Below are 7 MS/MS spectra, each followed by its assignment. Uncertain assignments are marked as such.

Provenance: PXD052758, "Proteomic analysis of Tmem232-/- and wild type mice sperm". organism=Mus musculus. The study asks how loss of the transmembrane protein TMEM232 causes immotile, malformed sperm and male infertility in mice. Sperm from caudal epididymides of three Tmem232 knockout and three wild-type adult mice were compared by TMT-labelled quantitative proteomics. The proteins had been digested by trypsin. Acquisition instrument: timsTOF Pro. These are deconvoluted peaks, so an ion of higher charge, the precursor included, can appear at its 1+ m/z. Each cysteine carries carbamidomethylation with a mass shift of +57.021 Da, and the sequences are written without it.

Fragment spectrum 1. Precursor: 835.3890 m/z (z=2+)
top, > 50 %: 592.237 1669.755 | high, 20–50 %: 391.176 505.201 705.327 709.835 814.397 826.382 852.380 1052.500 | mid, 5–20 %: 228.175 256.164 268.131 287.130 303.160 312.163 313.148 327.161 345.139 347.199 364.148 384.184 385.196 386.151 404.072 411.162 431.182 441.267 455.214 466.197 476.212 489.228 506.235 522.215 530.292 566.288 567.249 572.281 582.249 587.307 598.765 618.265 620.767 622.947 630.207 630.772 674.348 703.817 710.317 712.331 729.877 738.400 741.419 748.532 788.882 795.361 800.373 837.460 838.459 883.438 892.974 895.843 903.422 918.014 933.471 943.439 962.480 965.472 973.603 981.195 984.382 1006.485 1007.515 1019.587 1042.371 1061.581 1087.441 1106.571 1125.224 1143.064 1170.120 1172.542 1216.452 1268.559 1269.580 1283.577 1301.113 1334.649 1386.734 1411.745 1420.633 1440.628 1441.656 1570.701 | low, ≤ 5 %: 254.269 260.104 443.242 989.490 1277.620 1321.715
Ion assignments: {"505.201": "y4", "592.237": "y5 +S", "705.327": "y6 +I", "852.380": "y7 +F", "1052.500": "y9 +SL", "1268.559": "y11 +SE", "489.228": "b6", "618.265": "b7 +E", "965.472": "b10 +SLF", "712.331": "y13-NH3++", "313.148": "b4-H2O", "384.184": "b5-H2O", "800.373": "b9-H2O", "826.382": "precursor-H2O++", "1669.755": "precursor", "411.162": "int(SN[+0.9840]HA)"}
Best candidate: TGATASESLFISN[+0.9840]HAY
Estimated probability: 0.85
Other possibilities: anything else, 0.15
Mods: deamidation on N13 | Precursor mass error: +0.2 ppm | Protein: Fructose-bisphosphate aldolase (Aldoart1, A6ZI46) | Protein's organism: Mus musculus

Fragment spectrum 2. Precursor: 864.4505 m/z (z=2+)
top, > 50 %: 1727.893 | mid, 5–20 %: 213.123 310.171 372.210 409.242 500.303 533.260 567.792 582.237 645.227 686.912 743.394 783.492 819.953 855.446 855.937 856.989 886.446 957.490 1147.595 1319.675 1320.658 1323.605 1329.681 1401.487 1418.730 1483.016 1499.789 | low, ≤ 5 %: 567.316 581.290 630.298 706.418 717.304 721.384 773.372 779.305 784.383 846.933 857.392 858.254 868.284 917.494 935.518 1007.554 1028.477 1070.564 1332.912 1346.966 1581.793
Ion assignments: nothing assigned
Best candidate: unidentified

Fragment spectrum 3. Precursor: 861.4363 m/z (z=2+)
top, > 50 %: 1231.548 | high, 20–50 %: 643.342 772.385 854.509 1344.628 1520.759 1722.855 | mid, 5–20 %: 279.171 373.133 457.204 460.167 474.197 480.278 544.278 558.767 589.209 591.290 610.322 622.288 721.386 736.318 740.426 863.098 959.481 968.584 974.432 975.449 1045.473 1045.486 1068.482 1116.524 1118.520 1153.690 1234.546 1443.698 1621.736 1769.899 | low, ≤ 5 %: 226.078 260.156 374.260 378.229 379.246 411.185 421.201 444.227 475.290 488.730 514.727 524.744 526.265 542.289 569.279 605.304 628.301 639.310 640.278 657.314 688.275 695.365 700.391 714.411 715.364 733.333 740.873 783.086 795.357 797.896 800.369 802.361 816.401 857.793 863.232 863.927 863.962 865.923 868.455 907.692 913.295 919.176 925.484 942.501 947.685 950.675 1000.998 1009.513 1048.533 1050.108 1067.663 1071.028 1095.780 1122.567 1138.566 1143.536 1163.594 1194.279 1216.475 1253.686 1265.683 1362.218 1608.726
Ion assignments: {"279.171": "y2 +FL", "544.278": "b5", "643.342": "b6 +V", "772.385": "b7 +E", "974.432": "b9 +SD", "1045.486": "b10 +A", "1116.524": "b11 +A", "1231.548": "b12 +D", "1344.628": "b13 +I", "1443.698": "b14 +V", "526.265": "b5-H2O", "373.133": "int(DAAD)", "480.278": "int(PPSVV)"}
Best candidate: YPPSVVESDAADIVFL
Estimated probability: 0.98
Mods: none | Precursor mass error: +1.2 ppm | Protein: Collagen alpha-3(VI) chain (Col6a3, E9PWQ3) | Protein's organism: Mus musculus

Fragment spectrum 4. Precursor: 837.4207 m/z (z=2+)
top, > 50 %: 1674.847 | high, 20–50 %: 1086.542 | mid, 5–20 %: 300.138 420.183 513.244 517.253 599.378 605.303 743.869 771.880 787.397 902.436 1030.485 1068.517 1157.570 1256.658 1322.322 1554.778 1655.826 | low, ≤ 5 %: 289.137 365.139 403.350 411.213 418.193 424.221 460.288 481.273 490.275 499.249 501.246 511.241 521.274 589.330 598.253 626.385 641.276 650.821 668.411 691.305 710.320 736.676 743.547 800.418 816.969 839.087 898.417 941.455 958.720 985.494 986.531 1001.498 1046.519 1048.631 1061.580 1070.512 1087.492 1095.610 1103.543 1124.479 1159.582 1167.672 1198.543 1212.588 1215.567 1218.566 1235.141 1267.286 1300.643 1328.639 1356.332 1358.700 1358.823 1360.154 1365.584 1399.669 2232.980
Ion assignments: {"985.494": "y8", "1086.542": "y9 +T", "1157.570": "y10 +A", "1256.658": "y11 +V", "418.193": "b4", "517.253": "b5 +V", "1215.567": "b11", "1328.639": "b12 +L", "1399.669": "b13 +A", "1554.778": "y14-H2O", "499.249": "b5-H2O", "1068.517": "b10-H2O", "1198.543": "b11-NH3", "1300.643": "a12"}
Best candidate: TSQTVATFLDELAQK, carrying a sodium ion in place of a proton (+21.982 Da) at an undetermined site
Estimated probability: 0.90
Protein: Thimet oligopeptidase (Thop1, Q8C1A5) | Protein's organism: Mus musculus

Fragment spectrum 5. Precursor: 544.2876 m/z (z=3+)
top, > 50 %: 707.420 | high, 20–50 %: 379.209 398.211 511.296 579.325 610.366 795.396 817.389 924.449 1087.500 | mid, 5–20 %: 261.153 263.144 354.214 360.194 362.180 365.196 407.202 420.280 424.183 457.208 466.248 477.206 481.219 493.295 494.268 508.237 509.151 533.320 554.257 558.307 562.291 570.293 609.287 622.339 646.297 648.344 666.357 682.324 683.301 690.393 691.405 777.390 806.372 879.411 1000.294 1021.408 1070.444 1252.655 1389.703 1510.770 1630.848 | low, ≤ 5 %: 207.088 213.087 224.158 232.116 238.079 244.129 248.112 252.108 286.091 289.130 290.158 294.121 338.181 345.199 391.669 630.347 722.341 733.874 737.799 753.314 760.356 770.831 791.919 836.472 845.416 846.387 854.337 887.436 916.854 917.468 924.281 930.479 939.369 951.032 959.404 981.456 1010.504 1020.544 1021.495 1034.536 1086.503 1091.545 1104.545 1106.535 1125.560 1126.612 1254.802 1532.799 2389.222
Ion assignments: {"261.153": "y2 +NK", "398.211": "y3 +H", "511.296": "y4 +L", "610.366": "y5 +V", "707.420": "y6 +P", "354.214": "y6++", "836.472": "y7 +E", "570.293": "y10++ +SSE", "1252.655": "y11 +I", "1389.703": "y12 +H", "379.209": "b3 +IQH", "579.325": "b5 +IS", "666.357": "b6 +S", "795.396": "b7 +E", "924.449": "b8 +E", "1021.495": "b9 +P", "244.129": "y2-NH3", "494.268": "y4-NH3", "690.393": "y6-NH3", "1034.536": "y9-H2O", "362.180": "b3-NH3", "562.291": "b5-NH3", "648.344": "b6-H2O", "777.390": "b7-H2O", "733.874": "b13-H2O++", "1630.848": "precursor", "252.108": "int(HN)", "338.181": "int(HIS)", "365.196": "int(LHN)"}
Best candidate: IQHISSEEPVLHNK
Estimated probability: 0.99
Mods: none | Precursor mass error: -4.0 ppm | Protein: L-lactate dehydrogenase (Ldhal6b, Q8BVP2) | Protein's organism: Mus musculus

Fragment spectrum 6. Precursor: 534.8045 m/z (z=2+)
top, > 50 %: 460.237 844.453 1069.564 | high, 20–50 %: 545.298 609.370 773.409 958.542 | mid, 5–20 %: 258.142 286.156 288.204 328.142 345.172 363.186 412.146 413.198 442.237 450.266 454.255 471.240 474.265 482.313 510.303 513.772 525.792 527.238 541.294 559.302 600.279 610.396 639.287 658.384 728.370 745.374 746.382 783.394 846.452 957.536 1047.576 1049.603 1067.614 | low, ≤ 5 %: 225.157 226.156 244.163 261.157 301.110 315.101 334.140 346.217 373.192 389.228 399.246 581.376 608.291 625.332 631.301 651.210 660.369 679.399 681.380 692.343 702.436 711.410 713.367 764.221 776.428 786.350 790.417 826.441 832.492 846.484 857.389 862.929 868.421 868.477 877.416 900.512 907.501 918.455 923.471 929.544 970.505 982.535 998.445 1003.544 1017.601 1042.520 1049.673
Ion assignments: nothing assigned
Best candidate: no reliable match

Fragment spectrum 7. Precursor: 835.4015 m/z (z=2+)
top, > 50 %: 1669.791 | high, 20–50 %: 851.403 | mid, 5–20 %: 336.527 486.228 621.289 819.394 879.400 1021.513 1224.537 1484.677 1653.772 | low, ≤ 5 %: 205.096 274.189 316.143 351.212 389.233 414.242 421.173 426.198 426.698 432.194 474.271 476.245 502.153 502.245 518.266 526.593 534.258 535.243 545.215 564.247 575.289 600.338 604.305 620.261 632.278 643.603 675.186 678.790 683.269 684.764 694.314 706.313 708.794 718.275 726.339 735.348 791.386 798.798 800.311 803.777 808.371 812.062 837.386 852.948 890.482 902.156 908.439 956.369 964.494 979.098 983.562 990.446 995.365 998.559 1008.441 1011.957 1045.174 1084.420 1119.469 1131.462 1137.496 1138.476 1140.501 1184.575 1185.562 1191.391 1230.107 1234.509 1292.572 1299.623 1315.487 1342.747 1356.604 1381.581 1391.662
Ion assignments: {"518.266": "y5", "851.403": "y8 +P[+15.9949]GY", "426.198": "y8++", "964.494": "y9 +I", "1021.513": "y10 +G", "1184.575": "y11 +Y", "1356.604": "y13 +GD", "1484.677": "y14 +Q", "486.228": "b5", "706.313": "b7 +YG", "819.394": "b8 +I", "502.245": "y10-H2O++", "632.278": "b6-NH3", "1669.791": "precursor", "620.261": "int(P[+15.9949]GYGQT)"}
Best candidate: GKQGDYGIP[+15.9949]GYGQTGR
Estimated probability: 0.35
Other possibilities: anything else, 0.65